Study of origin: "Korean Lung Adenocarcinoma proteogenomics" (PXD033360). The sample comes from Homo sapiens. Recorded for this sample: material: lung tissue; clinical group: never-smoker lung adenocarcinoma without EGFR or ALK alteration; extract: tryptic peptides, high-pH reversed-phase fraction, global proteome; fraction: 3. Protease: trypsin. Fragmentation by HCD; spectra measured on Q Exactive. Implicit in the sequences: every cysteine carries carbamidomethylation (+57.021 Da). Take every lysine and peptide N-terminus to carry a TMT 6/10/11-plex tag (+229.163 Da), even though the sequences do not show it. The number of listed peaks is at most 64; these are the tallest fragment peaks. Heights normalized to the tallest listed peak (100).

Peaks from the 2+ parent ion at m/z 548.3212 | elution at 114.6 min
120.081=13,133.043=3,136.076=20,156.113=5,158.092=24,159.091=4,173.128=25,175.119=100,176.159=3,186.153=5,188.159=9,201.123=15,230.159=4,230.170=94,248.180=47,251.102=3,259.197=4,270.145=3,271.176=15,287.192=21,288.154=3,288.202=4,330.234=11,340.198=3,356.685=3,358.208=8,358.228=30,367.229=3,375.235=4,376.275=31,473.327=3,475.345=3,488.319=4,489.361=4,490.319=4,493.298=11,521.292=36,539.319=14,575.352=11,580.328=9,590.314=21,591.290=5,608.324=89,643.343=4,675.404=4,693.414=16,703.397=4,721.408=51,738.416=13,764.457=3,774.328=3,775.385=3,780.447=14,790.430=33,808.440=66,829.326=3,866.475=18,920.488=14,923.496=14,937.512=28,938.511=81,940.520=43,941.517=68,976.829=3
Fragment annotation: imm Y 136.076 | y1-NH3 158.092 | SL-CO internal 173.128 | y1 175.119 | SL internal 201.123 | cleaved tag 230.170 | YS internal 251.102 | a1 259.197 | SLS-H2O internal 270.145 | y2-NH3 271.176 | b1 287.192 | SLS internal 288.154 | y2 288.202 | a2 330.234 | y3-NH3 358.208 | b2 358.228 | y3 375.235 | y4 488.319 | a3 493.298 | b3 521.292 | precursor-H2O++ 539.319 | y5 575.352 | a4 580.328 | b4-H2O 590.314 | b4 608.324 | a5 693.414 | b5-H2O 703.397 | b5 721.408 | y6 738.416 | a6 780.447 | b6-H2O 790.430 | b6 808.440
Top hit: GAYSLSIR 0.99
PTMs: only the fixed ones
Chemical formula: C46[13C]4H83N12[15N]O14
Monoisotopic mass: 1094.6287 Da
Explained intensity: 64%
Bond coverage: 7 of 7
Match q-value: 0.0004
Precursor neutral mass: 1094.628 Da